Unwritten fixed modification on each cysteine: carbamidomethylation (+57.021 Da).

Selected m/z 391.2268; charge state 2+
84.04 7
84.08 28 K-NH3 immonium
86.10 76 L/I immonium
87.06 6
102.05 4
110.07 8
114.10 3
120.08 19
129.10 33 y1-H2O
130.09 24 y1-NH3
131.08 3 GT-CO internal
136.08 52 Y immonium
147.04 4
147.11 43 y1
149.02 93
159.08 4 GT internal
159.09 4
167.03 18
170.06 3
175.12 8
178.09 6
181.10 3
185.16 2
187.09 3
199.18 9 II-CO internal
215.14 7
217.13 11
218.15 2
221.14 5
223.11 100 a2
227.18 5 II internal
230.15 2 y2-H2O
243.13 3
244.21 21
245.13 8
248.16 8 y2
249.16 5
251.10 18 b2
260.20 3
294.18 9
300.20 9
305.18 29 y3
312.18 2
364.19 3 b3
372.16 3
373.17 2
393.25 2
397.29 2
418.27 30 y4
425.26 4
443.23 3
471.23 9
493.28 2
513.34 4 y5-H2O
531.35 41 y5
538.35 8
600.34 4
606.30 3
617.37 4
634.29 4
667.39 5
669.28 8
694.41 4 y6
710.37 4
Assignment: SYIIGTK
Match confidence: confident, 99%
Theoretical neutral mass: 780.4382 Da; Intensity explained: 60%; Bonds covered: 6 of 6; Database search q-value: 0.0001; Organism: Entamoeba histolytica; Neutral mass: 780.439 Da

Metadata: Taxonomy: Entamoeba histolytica HM-1:IMSS. Recorded for this sample: strain: HM-1:IMSS; material: trophozoites; genotype: empty vector (pEhEx-HA mock); treatment: DSP crosslinking; medium: BIS medium; extract: anti-HA co-immunoprecipitation eluate. Enzymatic digestion was performed using trypsin. The instrument was Orbitrap Fusion Lumos.